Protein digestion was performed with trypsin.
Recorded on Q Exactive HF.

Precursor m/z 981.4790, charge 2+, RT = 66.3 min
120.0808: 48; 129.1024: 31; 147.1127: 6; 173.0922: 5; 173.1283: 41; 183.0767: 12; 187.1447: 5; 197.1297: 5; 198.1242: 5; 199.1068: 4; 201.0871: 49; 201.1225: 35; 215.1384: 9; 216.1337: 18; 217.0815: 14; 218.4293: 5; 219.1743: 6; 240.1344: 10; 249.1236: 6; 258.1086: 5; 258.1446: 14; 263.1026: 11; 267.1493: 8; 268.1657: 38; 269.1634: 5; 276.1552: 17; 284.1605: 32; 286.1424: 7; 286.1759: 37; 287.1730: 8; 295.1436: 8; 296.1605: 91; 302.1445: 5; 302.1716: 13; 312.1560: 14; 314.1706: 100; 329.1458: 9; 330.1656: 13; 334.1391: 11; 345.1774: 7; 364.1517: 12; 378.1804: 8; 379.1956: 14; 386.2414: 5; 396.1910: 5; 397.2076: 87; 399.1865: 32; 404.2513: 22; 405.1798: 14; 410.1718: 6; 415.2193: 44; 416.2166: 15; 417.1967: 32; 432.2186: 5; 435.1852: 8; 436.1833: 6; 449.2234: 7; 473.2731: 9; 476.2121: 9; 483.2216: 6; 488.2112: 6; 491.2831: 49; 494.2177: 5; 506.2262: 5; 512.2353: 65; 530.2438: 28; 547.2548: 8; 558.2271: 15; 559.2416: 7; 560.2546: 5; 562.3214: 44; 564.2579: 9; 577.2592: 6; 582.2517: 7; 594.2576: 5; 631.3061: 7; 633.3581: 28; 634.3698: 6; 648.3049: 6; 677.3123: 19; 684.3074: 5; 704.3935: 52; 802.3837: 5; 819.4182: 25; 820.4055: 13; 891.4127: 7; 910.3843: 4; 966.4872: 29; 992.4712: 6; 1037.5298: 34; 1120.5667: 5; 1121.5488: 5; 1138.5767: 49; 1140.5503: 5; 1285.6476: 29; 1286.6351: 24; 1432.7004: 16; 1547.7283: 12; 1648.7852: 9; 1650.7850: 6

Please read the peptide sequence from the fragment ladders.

The precursor's neutral mass is 1960.943 Da, given m/z 981.4790 and charge 2+.

With water plus a proton (19.018) as the starting point, the y ladder from the C-terminus reads:
y1 147.1127: +128.0949 = K
y2 276.1552: +129.0425 = E
y3 404.2513: +128.0961 = K
y4 491.2831: +87.0318 = S
y5 562.3214: +71.0383 = A
y6 633.3581: +71.0367 = A
y7 704.3935: +71.0354 = A
y8 819.4182: +115.0247 = D
y9 966.4872: +147.0690 = F
y10 1037.5298: +71.0426 = A
y11 1138.5767: +101.0469 = T
y12 1285.6476: +147.0709 = F
y13 1432.7004: +147.0528 = F
y14 1547.7283: +115.0279 = D
y15 1648.7852: +101.0569 = T
Going from the last y ion to the whole peptide (MH+): 313.17 = residues not identified by this step

b series | from N-terminus | start H+ (1.007):
b2 201.0871: +200.0798 = a gap (could be A + E, or C + P, in either order)
b3 314.1706: +113.0835 = L/I
b4 415.2193: +101.0487 = T
b5 530.2438: +115.0245 = D
b6 677.3123: +147.0685 = F

That gives {200.0798}LTDFFTAFDAAASKEK; these steps do not settle the rest. Leu and Ile weigh the same, so both are written L.

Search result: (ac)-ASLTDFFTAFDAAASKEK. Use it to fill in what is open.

- (ac)-AS: calculated 200.080, observed 200.0798
The whole peptide comes to 1960.942 Da, against 1960.943 measured.

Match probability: 99%
Fragment assignments: 147.11 = y(1), 276.16 = y(2), 404.25 = y(3), 491.28 = y(4), 562.32 = y(5), 633.36 = y(6), 704.39 = y(7), 819.42 = y(8), 966.49 = y(9), 1037.53 = y(10), 1138.58 = y(11), 1285.65 = y(12), 1432.70 = y(13), 1547.73 = y(14), 1648.79 = y(15), 201.09 = b(2), 314.17 = b(3), 415.22 = b(4), 530.24 = b(5), 677.31 = b(6), 129.10 = y(1)-H2O, 258.14 = y(2)-H2O, 386.24 = y(3)-H2O, 473.27 = y(4)-H2O, 802.38 = y(8)-NH3, 1120.57 = y(11)-H2O, 1121.55 = y(11)-NH3, 183.08 = b(2)-H2O, 296.16 = b(3)-H2O, 397.21 = b(4)-H2O, 512.24 = b(5)-H2O, 173.09 = a(2), 286.18 = a(3), 173.13 = int SL-CO, 187.14 = int LT-CO, 197.13 = int LT-H2O, 198.12 = int SK-H2O, 201.12 = int SL, 215.14 = int LT, 216.13 = int SK, 217.08 = int TD, 249.12 = int FT, 258.11 = int DAA, 263.10 = int DF, 267.15 = int FF-CO, 269.16 = int ASK-H2O, 284.16 = int SLT-H2O, 287.17 = int ASK, 295.14 = int FF, 302.17 = int SLT, 312.16 = int LTD-H2O, 329.15 = int DAAA, 330.17 = int LTD, 334.14 = int AFD, 345.18 = int SKE, 364.15 = int TDF, 378.18 = int FFT-H2O, 396.19 = int FFT, 405.18 = int AFDA, 410.17 = int DFF, 416.22 = int ASKE, 417.20 = int SLTD, 435.19 = int TAFD, 120.08 = imm. F